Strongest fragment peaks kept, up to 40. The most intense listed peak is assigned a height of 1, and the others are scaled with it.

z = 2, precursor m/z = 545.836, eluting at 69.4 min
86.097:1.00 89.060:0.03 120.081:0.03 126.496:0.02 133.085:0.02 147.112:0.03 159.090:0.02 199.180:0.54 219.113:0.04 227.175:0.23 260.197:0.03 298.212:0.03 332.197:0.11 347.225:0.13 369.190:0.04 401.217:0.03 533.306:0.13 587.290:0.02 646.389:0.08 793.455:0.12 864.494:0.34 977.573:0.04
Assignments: y1 at 147.112, y2 at 260.197, y3 at 347.225, y4 at 533.306, y5 at 646.389, y6 at 793.455, y7 at 864.494, y8 at 977.573, b2 at 227.175, b3 at 298.212, a2 at 199.180, int(AF) at 219.113, int(LAF) at 332.197, immonium L/I at 86.097, immonium F at 120.081, immonium W at 159.090
Ranking:
- LLAFLWSLK | 0.99
Modifications: none
Elemental formula: C56H87N11O11
Theoretical neutral mass: 1089.6587 Da
Intensity explained: 95%
Bonds covered: 8 of 8
Residues whose order the peaks leave open: none

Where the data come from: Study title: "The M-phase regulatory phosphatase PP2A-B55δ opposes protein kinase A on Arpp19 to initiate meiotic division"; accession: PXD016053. Sample species: Xenopus laevis. The proteins had been digested by trypsin. Recorded on Q Exactive Plus.